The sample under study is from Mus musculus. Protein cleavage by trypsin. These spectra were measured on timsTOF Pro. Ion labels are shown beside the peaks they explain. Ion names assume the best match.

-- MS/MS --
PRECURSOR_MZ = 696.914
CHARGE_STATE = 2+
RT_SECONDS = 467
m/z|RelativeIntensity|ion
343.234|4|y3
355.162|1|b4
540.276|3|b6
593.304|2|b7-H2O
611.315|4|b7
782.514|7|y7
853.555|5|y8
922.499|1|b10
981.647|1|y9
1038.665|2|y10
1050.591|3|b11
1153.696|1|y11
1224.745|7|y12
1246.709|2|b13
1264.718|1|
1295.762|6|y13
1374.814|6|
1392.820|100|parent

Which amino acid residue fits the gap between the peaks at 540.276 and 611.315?
The residue matching the gap of 71.039 is alanine (A), residue mass 71.037.

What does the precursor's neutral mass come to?
First m/z − 1.00728, then × 2: 1391.813 Da.

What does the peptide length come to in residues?
Residues: 14.

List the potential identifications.
PAADGKAPLTKPVK, probability 99%

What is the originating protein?
Cell cycle exit and neuronal differentiation protein 1 (Cend1, Q9JKC6), residues 28 to 41.